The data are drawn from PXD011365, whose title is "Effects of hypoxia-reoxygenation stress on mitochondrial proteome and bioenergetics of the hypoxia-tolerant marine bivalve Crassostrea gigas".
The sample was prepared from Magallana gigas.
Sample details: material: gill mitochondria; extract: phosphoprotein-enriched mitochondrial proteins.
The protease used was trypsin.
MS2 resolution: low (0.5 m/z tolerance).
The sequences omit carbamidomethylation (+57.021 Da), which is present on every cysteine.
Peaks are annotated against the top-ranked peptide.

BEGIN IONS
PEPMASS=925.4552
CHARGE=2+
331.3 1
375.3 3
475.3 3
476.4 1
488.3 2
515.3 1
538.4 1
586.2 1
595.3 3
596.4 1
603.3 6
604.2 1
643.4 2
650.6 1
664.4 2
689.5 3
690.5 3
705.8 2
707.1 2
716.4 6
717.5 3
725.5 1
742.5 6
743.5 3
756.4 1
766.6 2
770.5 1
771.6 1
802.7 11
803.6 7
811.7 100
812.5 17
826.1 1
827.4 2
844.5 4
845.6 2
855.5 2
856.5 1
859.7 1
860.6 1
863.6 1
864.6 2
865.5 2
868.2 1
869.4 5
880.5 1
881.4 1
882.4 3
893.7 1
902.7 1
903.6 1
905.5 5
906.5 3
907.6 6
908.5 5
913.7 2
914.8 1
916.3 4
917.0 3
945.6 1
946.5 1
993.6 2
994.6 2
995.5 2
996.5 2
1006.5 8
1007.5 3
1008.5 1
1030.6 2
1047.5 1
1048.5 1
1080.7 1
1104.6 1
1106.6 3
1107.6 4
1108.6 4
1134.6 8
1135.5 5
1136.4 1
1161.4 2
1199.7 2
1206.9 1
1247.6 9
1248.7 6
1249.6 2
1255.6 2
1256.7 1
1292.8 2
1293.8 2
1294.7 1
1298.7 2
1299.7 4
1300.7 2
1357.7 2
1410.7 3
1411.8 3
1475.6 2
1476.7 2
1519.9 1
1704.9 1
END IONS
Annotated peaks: y13^2 811.7, y13-H2O^2 802.7, y10 1247.6, y9 1134.6, y8 1006.5, b5 603.3, b6 716.4, y6 742.5, y10+i 1248.7, y9+i 1135.5, y7 905.5, b7 844.5, b9 1108.6, y8+i 1007.5, y5 595.3, y6+i 743.5, b6+i 717.5, y3 375.3, y11 1410.7, y7+i 906.5, y11+i 1411.8, b10 1255.6, b12 1475.6, b7+i 845.6, b12+i 1476.7, b10+i 1256.7, y5+i 596.4, b5+i 604.2
Peptide: IDPNYLQTYFGYVEK
Match probability: 99%
Other contenders: none close
Molecular formula: C88H124N18O26
Matched intensity: 58%
Bond coverage: 9 of 14
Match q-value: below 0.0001
Observed mass: 1848.896 Da